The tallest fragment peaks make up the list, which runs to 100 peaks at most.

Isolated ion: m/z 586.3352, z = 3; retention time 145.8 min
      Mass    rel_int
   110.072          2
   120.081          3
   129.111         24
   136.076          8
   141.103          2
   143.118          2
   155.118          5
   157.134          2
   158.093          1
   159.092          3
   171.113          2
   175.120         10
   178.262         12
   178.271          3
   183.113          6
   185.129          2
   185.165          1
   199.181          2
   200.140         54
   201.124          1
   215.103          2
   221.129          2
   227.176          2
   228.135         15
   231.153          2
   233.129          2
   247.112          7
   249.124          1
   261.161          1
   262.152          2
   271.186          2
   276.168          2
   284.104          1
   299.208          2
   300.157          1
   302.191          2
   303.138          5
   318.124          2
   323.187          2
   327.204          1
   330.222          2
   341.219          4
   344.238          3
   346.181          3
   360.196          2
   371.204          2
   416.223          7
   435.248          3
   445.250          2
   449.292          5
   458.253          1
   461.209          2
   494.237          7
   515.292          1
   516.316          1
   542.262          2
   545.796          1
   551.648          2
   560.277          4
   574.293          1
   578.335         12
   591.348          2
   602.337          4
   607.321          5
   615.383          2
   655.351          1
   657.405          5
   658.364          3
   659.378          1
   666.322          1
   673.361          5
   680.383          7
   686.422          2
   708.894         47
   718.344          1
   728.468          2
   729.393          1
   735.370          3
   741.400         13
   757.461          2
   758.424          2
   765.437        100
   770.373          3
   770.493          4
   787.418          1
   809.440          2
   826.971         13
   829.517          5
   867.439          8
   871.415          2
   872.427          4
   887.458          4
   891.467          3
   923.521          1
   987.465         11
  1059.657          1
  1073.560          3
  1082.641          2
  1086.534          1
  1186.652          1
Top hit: NILGGVIFREPIIC[+57.0215]R (0.99)
PTMs: carbamidomethylation on C14; Calculated mass: 1755.9818 Da; Precursor error: +1.1 ppm; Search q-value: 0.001
Marked peaks: [(175.120, "y1"), (787.418, "y6"), (545.796, "y8++"), (602.337, "y9++"), (680.383, "y11++"), (708.894, "y12++"), (765.437, "y13++"), (228.135, "b2"), (341.219, "b3"), (158.093, "y1-NH3"), (318.124, "y2-NH3"), (1073.560, "y8-NH3"), (1186.652, "y9-NH3"), (200.140, "a2"), (143.118, "internal LG-CO"), (171.113, "internal LG"), (199.181, "internal IL-CO"), (227.176, "internal IL"), (261.161, "internal IF"), (327.204, "internal LGGV"), (120.081, "F immonium")]

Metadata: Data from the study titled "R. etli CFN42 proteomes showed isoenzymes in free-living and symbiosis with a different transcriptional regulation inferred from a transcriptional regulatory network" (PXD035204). Species: Rhizobium etli CFN 42. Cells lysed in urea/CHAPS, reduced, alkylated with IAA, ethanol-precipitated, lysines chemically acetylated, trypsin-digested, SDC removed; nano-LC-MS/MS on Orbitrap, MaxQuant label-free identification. Conditions of this sample: strain: CFN42; material: free-living cells; setting: free-living culture; time: 6 h growth; medium: minimal medium with ammonium chloride and succinate. For digestion, trypsin was used. Mass spectrometer: LTQ. Fragmentation method: HCD.